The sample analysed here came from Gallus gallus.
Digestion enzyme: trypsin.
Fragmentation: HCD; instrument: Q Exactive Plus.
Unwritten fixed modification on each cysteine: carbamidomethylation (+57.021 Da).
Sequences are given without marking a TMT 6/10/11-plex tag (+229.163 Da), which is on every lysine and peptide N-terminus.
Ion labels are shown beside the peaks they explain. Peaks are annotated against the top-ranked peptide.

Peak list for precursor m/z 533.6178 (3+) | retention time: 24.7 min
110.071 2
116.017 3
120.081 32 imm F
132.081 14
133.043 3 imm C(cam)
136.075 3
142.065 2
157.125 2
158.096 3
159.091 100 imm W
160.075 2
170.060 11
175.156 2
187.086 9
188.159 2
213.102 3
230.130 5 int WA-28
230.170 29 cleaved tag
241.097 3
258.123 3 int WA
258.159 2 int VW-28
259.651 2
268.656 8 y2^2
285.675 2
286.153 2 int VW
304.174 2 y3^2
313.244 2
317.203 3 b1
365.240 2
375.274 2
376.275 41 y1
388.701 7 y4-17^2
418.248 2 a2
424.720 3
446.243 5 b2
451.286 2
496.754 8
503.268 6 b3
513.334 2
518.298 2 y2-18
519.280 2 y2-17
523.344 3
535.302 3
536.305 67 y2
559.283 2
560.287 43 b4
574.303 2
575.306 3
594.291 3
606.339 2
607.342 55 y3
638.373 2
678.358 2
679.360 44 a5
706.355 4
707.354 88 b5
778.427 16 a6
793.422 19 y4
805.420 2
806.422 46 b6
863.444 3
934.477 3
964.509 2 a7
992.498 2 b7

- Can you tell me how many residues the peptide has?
  Its length is 10 residues.

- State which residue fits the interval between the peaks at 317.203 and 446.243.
  Between the peaks lies a gap of 129.040, matching glutamate (E), for which the residue mass is 129.043.

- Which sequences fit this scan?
  1. SEGGFVWACK, probability 0.99

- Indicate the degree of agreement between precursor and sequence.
  The deviation from the calculated m/z of 533.6182 is -0.8 ppm.

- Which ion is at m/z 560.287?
  m/z 560.287 is assigned as b4, that is, the first 4 residues (SEGG), charge 1+.

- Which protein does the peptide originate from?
  Isocitrate dehydrogenase [NADP] (IDH1, A0A8V0ZPK4), residues 290 to 299.

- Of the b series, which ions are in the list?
  b1, b2, b3, b4, b5, b6 and b7.